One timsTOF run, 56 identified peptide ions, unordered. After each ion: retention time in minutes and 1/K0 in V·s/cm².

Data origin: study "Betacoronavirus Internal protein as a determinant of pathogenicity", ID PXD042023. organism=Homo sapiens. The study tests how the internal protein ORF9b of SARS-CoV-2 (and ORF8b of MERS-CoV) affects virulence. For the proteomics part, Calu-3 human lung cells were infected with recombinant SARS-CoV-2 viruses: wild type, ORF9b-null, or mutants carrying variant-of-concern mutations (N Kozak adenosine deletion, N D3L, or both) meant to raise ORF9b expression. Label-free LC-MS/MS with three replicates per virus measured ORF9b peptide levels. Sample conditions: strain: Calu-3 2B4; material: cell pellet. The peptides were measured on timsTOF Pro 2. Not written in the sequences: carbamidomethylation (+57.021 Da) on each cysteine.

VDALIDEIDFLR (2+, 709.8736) RT 51.5 min; 1/K0 = 0.998
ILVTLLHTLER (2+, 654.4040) RT 40.9 min; 1/K0 = 1.011
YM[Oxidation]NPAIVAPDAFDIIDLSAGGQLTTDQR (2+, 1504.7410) RT 53.3 min; 1/K0 = 1.438
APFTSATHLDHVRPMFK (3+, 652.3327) RT 29.5 min; 1/K0 = 0.912
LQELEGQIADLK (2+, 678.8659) RT 36.0 min; 1/K0 = 1.013
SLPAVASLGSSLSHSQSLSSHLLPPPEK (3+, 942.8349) RT 42.5 min; 1/K0 = 1.176
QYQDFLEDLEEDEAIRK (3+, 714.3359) RT 44.1 min; 1/K0 = 0.926
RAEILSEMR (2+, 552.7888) RT 20.0 min; 1/K0 = 0.889
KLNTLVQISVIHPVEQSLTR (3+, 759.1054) RT 40.1 min; 1/K0 = 1.022
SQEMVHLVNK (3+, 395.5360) RT 17.8 min; 1/K0 = 0.713
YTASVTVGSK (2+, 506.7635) RT 16.4 min; 1/K0 = 0.807
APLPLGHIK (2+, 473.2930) RT 22.3 min; 1/K0 = 0.797
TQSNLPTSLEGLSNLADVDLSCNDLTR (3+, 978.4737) RT 51.3 min; 1/K0 = 1.054
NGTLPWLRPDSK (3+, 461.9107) RT 31.6 min; 1/K0 = 0.727
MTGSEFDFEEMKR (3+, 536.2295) RT 31.7 min; 1/K0 = 0.812
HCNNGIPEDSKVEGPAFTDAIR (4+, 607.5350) RT 31.0 min; 1/K0 = 0.878
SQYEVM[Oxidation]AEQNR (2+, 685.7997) RT 14.3 min; 1/K0 = 0.956
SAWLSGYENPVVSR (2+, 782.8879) RT 38.7 min; 1/K0 = 1.023
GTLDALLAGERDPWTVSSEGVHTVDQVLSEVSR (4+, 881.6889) RT 53.6 min; 1/K0 = 0.937
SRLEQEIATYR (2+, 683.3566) RT 24.2 min; 1/K0 = 0.940
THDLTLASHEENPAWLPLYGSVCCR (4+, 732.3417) RT 42.1 min; 1/K0 = 1.014
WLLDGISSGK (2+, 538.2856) RT 40.6 min; 1/K0 = 0.845
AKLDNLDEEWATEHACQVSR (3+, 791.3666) RT 30.4 min; 1/K0 = 1.006
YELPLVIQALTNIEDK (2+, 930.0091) RT 55.5 min; 1/K0 = 1.158
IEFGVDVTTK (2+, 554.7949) RT 34.0 min; 1/K0 = 0.888
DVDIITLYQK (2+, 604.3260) RT 41.4 min; 1/K0 = 0.925
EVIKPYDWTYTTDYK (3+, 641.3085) RT 37.2 min; 1/K0 = 0.910
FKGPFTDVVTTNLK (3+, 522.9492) RT 37.7 min; 1/K0 = 0.797
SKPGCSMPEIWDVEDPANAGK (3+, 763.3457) RT 38.6 min; 1/K0 = 0.904
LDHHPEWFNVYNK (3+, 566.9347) RT 29.4 min; 1/K0 = 0.822
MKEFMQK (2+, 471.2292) RT 11.7 min; 1/K0 = 0.804
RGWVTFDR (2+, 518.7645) RT 24.4 min; 1/K0 = 0.840
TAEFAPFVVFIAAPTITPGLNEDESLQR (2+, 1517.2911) RT 56.7 min; 1/K0 = 1.455
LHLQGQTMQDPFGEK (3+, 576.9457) RT 31.6 min; 1/K0 = 0.798
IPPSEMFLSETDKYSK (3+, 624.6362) RT 36.4 min; 1/K0 = 0.878
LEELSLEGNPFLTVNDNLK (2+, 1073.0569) RT 49.6 min; 1/K0 = 1.227
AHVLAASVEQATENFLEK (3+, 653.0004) RT 42.0 min; 1/K0 = 0.866
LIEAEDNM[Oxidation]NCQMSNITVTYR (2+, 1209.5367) RT 36.2 min; 1/K0 = 1.255
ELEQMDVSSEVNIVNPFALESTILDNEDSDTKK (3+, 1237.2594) RT 53.9 min; 1/K0 = 1.134
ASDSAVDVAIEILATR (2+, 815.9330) RT 52.1 min; 1/K0 = 1.059
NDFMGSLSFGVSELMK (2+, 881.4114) RT 52.3 min; 1/K0 = 1.113
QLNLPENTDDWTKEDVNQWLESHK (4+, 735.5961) RT 42.9 min; 1/K0 = 0.971
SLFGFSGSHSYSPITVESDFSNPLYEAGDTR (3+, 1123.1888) RT 49.5 min; 1/K0 = 1.109
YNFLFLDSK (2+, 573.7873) RT 45.0 min; 1/K0 = 0.881
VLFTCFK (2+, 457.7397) RT 34.2 min; 1/K0 = 0.793
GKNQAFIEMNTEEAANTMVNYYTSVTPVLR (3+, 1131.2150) RT 50.3 min; 1/K0 = 1.127
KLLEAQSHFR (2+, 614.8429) RT 14.8 min; 1/K0 = 0.916
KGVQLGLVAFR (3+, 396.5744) RT 35.9 min; 1/K0 = 0.735
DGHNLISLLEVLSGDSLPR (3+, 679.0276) RT 56.2 min; 1/K0 = 0.956
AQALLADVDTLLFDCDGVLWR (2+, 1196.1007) RT 58.0 min; 1/K0 = 1.293
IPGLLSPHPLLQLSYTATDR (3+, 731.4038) RT 46.2 min; 1/K0 = 0.916
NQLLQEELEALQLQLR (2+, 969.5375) RT 52.5 min; 1/K0 = 1.176
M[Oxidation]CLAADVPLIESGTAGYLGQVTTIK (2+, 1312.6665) RT 50.6 min; 1/K0 = 1.363
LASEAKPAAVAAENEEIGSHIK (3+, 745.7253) RT 25.7 min; 1/K0 = 1.025
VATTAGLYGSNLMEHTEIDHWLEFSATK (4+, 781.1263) RT 47.6 min; 1/K0 = 0.983
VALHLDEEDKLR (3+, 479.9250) RT 25.0 min; 1/K0 = 0.807